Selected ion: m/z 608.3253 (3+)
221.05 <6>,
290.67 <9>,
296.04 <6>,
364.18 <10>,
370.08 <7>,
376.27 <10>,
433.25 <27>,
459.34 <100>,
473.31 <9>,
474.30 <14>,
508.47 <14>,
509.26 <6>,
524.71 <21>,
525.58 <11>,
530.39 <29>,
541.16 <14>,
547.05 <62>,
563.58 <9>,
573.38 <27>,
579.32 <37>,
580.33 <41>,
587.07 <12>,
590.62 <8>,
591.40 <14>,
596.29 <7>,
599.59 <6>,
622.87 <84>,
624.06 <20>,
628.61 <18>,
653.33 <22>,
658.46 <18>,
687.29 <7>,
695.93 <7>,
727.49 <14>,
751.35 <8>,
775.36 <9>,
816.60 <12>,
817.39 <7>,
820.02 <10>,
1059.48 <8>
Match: IAPPEAPVTGYM[+15.9949]FGK[+229.1629]
P(correct): 99%
Runners-up: none found
Modifications: oxidation on M12 and a TMT 6/10/11-plex tag on K15 | Molecular formula: C82[13C]4H132N17[15N]O23S | Calculated mass: 1821.9538 Da | Mass error: +0.1 ppm | Intensity explained: 40% | Organism: Homo sapiens | Neutral mass: 1821.954 Da | Order not fixed by the main ion series: I1-A2, P3-E5, P7-V8, G10-Y11
Peak identities: y4(2+) 364.18 | y1 376.27 | y2 433.25 | y6(2+) 474.30 | y7(2+) 524.71 | b6 579.32 | y3 580.33 | y9(2+) 622.87 | y10(2+) 658.46 | b13(2+) 695.93 | y4 727.49 | b8 775.36 | y13(2+) 820.02

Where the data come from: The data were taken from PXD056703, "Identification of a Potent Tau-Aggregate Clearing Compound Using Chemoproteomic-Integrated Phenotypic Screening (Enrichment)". Material from Homo sapiens was analysed. Protease used: trypsin. Note that the data were acquired on Orbitrap Fusion Lumos with CID fragmentation. MS2 resolution: low (0.5 m/z tolerance).